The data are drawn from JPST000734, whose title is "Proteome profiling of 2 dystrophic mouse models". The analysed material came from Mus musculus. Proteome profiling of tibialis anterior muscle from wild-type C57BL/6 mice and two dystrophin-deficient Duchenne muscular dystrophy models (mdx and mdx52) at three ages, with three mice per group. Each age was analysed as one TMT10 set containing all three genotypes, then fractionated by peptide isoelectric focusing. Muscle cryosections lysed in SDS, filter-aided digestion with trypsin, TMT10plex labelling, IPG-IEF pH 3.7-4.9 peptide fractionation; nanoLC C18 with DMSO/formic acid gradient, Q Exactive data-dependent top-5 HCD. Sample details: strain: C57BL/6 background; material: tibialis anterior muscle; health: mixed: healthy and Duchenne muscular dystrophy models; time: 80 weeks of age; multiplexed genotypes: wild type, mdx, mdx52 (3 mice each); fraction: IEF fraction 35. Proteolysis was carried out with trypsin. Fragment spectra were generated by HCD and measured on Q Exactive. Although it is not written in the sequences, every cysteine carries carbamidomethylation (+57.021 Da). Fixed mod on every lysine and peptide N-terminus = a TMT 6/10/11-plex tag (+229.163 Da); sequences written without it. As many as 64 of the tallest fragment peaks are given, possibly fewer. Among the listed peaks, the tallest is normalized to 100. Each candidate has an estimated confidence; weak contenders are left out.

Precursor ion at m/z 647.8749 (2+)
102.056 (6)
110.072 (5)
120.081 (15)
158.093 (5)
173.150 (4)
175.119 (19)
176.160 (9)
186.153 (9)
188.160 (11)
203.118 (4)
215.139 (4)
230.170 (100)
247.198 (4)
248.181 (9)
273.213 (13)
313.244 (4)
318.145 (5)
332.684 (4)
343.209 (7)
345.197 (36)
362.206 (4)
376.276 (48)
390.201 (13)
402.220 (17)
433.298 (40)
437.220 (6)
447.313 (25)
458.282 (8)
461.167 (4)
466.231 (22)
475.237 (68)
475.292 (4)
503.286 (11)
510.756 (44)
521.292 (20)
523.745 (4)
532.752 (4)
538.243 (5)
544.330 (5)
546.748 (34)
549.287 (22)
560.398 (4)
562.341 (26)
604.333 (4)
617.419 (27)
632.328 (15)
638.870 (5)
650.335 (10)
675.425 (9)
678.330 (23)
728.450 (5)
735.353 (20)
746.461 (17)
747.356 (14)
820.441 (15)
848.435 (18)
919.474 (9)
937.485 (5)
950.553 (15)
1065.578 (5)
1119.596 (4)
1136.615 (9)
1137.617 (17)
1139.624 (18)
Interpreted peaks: 102.06 [imm. E], 120.08 [imm. F], 230.17 [tag ion], 345.20 [b1], 376.28 [y1], 402.22 [b2], 447.31 [y2], 521.29 [a3], 549.29 [b3], 560.40 [y3], 617.42 [y4], 638.87 [p-H2O^2], 650.34 [a4], 678.33 [b4], 728.45 [y5-H2O], 735.35 [b5], 746.46 [y5], 820.44 [a6], 848.44 [b6], 919.47 [b7], 950.55 [y7]
Matches:
#1 DGFEGLAK (prob. 99%)
Formula: C53[13C]8H97N11[15N]2O17
Theoretical neutral mass: 1293.7334 Da
Share of listed intensity explained: 47%
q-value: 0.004
Cleavage: one end was not made by the enzyme
Residues the ladder does not order: none